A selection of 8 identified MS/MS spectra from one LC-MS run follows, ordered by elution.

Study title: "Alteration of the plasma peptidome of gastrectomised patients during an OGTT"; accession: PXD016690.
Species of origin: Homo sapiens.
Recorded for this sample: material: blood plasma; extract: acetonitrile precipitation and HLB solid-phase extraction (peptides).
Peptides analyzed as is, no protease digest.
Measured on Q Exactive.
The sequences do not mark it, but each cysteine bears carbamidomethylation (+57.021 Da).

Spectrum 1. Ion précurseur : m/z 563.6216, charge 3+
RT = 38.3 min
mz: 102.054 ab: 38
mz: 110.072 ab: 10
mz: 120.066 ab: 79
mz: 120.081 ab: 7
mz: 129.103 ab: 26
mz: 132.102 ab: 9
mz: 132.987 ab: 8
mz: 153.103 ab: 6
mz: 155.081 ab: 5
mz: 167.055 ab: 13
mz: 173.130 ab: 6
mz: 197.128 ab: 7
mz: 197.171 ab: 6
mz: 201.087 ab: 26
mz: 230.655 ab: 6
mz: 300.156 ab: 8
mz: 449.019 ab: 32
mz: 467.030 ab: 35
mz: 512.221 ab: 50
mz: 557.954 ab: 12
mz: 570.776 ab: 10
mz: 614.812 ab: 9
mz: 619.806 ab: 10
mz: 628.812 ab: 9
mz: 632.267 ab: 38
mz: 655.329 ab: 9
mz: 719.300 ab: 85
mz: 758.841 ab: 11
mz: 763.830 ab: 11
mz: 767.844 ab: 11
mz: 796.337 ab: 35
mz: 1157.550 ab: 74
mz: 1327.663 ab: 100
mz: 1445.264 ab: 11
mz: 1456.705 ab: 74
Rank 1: AEKAYHEQLSVAEIT
Estimated confidence: 0.90
Next best: none close
Peak assignments: 102.05 is y1-H2O+ | 110.07 is imm H | 120.07 is y1+ | 201.09 is b2+ | 300.16 is internal VAE | 557.95 is p-NH3+++ | 570.78 is b10-NH3++ | 619.81 is b11-H2O++ | 628.81 is b11++ | 655.33 is b12-H2O++ | 1157.55 is b10+ | 1327.66 is b12+ | 1456.71 is b13+

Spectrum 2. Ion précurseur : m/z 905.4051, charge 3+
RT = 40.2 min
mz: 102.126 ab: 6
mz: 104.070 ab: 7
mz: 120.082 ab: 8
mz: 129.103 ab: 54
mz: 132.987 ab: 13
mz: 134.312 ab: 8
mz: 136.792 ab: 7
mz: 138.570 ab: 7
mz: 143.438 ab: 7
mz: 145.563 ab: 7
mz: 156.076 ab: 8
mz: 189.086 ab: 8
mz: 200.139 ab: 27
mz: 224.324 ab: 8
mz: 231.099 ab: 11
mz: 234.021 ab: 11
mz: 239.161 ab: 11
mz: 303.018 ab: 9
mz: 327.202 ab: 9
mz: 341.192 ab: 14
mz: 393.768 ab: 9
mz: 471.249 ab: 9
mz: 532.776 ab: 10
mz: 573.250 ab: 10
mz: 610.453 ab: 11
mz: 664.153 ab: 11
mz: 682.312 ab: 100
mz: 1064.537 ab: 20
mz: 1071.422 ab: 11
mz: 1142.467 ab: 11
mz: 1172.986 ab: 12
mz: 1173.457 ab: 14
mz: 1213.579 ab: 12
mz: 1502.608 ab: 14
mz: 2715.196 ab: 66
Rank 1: AKAVLEEDEEVTEEAEMEPEDKGH
Estimated confidence: 0.90
Next best: none close
Peak assignments: 156.08 is y1+ | 200.14 is b2+ | 341.19 is y3+ | 682.31 is y6+ | 1071.42 is y9+ | 1142.47 is y10+ | 1172.99 is y20++ | 1213.58 is b11+

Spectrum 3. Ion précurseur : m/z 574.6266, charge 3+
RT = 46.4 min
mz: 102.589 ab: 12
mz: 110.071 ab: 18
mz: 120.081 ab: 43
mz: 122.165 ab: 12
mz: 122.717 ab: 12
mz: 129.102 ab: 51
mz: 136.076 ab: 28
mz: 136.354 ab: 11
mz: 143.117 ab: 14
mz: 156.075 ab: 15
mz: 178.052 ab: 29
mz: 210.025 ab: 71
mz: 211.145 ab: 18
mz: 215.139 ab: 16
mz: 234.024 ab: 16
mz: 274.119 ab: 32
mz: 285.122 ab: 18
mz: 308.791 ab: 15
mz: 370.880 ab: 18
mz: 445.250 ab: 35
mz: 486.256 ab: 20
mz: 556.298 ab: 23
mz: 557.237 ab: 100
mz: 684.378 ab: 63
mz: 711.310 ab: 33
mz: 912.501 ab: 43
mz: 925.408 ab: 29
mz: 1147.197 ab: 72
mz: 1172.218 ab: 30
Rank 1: LPPCENVDLQRPNGL
Estimated confidence: 0.90
Next best: none close
Peak assignments: 211.15 is b2+ | 684.38 is y6+ | 711.31 is b6+ | 912.50 is y8+ | 925.41 is b8+

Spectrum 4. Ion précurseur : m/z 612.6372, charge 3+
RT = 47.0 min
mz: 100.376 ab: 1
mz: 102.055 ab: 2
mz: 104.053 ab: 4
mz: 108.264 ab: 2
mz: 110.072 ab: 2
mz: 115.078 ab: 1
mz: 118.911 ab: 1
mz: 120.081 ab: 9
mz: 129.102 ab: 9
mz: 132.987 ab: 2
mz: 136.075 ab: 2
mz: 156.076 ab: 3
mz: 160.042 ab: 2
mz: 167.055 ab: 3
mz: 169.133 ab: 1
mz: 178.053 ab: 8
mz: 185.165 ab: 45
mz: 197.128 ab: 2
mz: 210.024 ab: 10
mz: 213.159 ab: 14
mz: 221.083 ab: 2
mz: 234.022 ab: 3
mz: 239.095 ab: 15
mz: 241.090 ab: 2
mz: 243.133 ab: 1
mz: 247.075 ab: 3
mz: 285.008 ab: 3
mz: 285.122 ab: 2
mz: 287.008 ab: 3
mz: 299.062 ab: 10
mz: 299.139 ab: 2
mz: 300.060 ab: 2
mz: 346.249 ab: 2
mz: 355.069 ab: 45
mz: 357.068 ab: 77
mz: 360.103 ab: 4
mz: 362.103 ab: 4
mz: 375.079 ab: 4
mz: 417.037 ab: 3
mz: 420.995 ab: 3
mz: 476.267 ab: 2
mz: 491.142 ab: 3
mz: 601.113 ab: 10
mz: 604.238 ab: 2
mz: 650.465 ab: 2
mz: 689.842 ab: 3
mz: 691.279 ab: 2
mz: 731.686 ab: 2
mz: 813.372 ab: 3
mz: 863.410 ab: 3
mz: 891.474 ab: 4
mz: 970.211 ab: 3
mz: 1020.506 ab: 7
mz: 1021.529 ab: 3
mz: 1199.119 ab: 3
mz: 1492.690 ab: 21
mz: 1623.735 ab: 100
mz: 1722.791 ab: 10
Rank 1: LVMDDEIESEAKKESL
Estimated confidence: 0.90
Next best: none close
Peak assignments: 102.06 is imm E | 104.05 is imm M | 185.17 is a2+ | 213.16 is b2+ | 243.13 is internal EI | 247.08 is internal MD | 360.10 is internal DDE | 476.27 is y4+ | 491.14 is internal MDDE | 891.47 is y8+ | 1020.51 is y9+ | 1492.69 is y13+ | 1623.74 is y14+ | 1722.79 is y15+

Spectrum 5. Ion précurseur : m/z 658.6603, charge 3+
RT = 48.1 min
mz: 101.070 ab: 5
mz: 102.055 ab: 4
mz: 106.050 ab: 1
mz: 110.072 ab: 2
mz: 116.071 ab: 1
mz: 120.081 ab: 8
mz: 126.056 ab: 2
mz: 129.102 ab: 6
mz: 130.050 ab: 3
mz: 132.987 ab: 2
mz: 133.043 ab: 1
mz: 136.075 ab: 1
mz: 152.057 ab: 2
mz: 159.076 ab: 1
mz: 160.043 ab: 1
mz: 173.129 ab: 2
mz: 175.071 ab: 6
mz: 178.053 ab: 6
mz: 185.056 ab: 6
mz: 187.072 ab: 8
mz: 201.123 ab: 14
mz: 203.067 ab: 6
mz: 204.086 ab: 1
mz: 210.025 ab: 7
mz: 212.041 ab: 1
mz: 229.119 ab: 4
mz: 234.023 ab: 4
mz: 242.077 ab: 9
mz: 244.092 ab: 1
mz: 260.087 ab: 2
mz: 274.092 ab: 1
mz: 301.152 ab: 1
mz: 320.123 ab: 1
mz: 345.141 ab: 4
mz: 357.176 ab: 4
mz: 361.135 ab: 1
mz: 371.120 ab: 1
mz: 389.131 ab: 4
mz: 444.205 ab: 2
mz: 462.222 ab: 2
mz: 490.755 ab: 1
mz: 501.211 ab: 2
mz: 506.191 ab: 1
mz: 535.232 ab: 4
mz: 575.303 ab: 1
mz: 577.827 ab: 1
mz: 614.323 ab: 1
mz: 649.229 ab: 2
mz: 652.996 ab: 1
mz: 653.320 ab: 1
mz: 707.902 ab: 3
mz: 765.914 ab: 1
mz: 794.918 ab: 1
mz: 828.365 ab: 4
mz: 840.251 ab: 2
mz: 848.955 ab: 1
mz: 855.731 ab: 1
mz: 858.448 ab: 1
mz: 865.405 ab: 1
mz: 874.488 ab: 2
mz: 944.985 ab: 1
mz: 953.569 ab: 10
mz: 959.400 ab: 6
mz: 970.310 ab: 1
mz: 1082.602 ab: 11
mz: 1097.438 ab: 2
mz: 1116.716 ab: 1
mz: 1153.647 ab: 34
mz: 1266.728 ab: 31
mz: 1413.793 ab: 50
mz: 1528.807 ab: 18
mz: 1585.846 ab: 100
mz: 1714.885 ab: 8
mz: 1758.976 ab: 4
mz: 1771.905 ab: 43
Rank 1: DSGEGDFLAEGGGVRGPRVV
Estimated confidence: 0.90
Next best: none close
Peak assignments: 102.06 is imm E | 120.08 is imm F | 159.08 is internal GE-CO | 175.07 is a2+ | 185.06 is b2-H2O+ | 187.07 is internal GE | 203.07 is b2+ | 242.08 is b3-H2O+ | 244.09 is internal GEG | 260.09 is b3+ | 320.12 is internal GDF | 361.14 is a4+ | 371.12 is b4-H2O+ | 389.13 is b4+ | 953.57 is y10+ | 1082.60 is y11+ | 1153.65 is y12+ | 1266.73 is y13+ | 1413.79 is y14+ | 1528.81 is y15+ | 1585.85 is y16+ | 1714.89 is y17+ | 1771.91 is y18+

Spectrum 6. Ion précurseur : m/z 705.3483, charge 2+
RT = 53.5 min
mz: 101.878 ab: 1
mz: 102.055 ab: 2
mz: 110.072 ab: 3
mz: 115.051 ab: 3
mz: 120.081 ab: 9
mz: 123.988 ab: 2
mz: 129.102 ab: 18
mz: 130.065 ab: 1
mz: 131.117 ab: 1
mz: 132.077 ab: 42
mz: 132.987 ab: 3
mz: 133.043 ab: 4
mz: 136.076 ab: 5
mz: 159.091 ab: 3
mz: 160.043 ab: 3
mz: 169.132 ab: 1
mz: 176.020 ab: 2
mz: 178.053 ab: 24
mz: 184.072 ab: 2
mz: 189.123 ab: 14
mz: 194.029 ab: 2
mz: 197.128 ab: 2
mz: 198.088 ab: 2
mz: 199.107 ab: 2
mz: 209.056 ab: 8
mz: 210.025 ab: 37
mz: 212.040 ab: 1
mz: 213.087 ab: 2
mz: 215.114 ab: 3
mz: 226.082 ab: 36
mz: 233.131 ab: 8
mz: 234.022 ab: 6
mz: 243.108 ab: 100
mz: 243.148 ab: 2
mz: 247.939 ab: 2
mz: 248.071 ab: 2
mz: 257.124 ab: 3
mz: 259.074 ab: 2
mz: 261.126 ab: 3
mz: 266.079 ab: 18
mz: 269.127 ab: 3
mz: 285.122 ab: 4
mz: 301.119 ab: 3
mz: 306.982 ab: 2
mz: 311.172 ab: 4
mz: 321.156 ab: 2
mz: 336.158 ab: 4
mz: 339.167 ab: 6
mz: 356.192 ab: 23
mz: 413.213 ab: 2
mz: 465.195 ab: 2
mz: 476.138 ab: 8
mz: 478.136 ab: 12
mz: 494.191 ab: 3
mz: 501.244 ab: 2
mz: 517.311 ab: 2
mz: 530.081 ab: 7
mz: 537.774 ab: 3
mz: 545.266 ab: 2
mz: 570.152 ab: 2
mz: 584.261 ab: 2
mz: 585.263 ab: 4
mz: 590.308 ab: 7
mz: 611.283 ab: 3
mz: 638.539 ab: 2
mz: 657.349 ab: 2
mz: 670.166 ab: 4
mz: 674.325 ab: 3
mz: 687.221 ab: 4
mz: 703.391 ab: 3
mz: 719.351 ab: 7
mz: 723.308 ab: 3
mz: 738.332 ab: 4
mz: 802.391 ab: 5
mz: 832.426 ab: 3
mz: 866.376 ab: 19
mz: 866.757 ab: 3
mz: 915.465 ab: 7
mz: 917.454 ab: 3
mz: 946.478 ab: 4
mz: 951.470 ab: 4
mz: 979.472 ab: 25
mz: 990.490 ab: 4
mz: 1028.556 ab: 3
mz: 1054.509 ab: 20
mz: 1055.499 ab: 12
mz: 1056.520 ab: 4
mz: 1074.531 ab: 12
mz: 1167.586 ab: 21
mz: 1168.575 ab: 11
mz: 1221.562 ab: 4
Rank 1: NQIGAKFWEM(+15.99)IG
Estimated confidence: 0.99
Next best: none close
Peak assignments: 102.06 is imm E | 120.08 is imm F | 159.09 is imm W | 189.12 is y2+ | 215.11 is a2+ | 226.08 is b2-NH3+ | 233.13 is internal M(+15.99)I-CO | 243.11 is b2+ | 261.13 is internal M(+15.99)I | 336.16 is y3+ | 339.17 is b3-NH3+ | 356.19 is b3+ | 413.21 is b4+ | 465.20 is y4+ | 537.77 is b9++ | 611.28 is b10++ | 979.47 is y8-H2O+ | 1054.51 is y9+ | 1056.52 is b9-H2O+ | 1074.53 is b9+ | 1167.59 is y10+ | 1221.56 is b10+

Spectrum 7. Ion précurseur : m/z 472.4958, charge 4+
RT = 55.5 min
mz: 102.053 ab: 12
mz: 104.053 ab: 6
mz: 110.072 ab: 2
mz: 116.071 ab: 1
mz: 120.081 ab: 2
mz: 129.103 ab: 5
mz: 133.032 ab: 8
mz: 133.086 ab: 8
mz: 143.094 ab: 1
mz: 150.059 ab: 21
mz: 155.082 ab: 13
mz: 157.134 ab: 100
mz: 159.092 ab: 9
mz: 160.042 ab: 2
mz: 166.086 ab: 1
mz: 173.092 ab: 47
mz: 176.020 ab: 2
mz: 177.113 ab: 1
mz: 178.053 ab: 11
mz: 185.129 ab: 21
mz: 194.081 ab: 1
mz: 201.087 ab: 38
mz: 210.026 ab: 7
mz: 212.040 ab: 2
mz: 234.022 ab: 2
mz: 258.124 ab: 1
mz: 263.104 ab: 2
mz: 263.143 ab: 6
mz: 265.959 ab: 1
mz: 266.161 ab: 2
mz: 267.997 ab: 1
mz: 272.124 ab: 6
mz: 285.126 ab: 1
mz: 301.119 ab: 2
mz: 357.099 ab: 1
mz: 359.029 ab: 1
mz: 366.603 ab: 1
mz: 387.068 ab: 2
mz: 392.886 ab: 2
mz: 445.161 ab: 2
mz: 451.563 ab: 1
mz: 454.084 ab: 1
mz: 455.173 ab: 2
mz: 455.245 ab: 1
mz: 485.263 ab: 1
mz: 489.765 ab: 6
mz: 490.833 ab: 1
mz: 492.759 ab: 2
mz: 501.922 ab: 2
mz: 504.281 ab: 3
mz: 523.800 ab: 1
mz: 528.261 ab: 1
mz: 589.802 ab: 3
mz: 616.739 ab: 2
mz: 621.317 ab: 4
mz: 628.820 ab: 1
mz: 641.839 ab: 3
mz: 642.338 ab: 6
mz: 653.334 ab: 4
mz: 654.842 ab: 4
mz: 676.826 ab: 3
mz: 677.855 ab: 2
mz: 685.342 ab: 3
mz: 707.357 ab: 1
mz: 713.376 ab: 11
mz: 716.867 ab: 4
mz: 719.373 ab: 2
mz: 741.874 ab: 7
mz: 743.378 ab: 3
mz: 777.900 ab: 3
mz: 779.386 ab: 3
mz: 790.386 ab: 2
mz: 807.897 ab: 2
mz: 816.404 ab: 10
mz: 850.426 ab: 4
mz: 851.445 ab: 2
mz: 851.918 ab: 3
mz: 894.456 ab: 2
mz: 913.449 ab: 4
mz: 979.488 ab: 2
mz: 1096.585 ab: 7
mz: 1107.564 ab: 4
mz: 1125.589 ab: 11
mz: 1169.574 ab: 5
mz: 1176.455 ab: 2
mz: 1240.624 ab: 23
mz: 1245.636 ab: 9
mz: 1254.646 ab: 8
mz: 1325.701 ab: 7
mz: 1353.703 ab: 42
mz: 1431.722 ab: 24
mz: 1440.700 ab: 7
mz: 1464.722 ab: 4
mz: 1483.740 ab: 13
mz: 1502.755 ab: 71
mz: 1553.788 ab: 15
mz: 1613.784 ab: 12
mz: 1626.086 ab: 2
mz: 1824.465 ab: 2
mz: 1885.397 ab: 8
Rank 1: AIAEAWARLDHKFDLM
Estimated confidence: 0.99
Next best: none close
Peak assignments: 104.05 is imm M | 110.07 is imm H | 120.08 is imm F | 150.06 is y1+ | 157.13 is a2+ | 159.09 is imm W | 173.09 is internal AE-CO | 185.13 is b2+ | 201.09 is internal AE | 258.12 is internal AW | 263.10 is internal FD | 263.14 is y2+ | 266.16 is internal HK | 272.12 is internal AEA | 485.26 is internal AWAR | 504.28 is internal KFDL | 528.26 is internal DHKF | 653.33 is y5+ | 707.36 is y11-H2O++ | 790.39 is y6+ | 807.90 is y13-NH3++ | 816.40 is y13++ | 851.45 is b8-H2O+ | 851.92 is y14++ | 1245.64 is y10+ | 1431.72 is y11+ | 1502.76 is y12+ | 1613.78 is y13-H2O+

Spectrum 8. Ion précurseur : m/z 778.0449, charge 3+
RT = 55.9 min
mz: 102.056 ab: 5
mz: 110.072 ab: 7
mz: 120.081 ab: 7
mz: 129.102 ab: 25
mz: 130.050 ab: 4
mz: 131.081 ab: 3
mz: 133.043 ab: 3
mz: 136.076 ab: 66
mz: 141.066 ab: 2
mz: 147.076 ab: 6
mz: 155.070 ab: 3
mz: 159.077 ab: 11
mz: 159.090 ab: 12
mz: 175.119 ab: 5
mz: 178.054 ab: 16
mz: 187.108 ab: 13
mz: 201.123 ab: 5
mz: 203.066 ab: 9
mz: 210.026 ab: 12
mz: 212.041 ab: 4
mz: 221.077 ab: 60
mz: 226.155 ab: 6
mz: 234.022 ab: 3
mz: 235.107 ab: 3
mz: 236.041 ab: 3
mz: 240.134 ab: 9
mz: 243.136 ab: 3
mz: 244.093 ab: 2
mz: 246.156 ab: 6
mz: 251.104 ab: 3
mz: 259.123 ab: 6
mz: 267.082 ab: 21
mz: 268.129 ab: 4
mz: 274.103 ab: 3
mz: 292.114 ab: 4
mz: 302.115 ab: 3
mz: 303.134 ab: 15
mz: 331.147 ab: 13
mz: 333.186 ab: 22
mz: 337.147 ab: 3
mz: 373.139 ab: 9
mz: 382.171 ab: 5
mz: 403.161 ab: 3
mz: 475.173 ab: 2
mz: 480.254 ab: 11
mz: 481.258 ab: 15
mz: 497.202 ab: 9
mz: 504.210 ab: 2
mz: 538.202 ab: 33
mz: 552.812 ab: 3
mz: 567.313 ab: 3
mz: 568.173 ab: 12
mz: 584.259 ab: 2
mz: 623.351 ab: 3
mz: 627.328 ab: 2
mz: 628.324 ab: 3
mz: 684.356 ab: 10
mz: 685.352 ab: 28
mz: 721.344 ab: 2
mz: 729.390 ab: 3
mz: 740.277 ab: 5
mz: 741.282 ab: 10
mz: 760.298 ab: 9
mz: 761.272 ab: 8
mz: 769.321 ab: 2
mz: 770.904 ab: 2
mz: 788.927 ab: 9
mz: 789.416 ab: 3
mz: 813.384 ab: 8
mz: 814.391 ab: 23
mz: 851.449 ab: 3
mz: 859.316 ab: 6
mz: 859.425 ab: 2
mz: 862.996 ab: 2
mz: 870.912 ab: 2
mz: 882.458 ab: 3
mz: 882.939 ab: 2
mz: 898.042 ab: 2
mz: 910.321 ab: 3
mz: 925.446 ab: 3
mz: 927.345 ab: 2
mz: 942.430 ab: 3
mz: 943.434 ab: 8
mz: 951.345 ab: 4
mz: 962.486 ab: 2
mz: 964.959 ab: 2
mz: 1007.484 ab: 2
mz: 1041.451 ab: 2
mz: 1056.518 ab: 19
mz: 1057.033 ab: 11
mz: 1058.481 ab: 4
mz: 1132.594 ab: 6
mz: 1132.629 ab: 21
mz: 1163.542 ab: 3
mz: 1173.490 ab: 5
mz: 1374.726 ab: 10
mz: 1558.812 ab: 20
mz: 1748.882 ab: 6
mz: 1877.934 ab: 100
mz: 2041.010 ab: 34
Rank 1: KEKHYYIGIIETTWDYASD
Estimated confidence: 0.90
Next best: none close
Peak assignments: 102.06 is imm E | 110.07 is imm H | 131.08 is internal AS-CO | 136.08 is imm Y | 141.07 is internal AS-H2O | 159.08 is internal AS | 159.09 is imm W | 203.07 is y2-H2O+ | 221.08 is y2+ | 235.11 is internal YA | 240.13 is b2-H2O+ | 243.14 is internal IE | 274.10 is y3-H2O+ | 292.11 is y3+ | 302.12 is internal WD | 403.16 is internal TWD | 504.21 is internal TTWD | 623.35 is b10++ | 729.39 is b12-H2O++ | 788.93 is b13++ | 1056.52 is b17++ | 1132.63 is b9+ | 1374.73 is b11+ | 1558.81 is b13-H2O+ | 1877.93 is b15+ | 2041.01 is b16+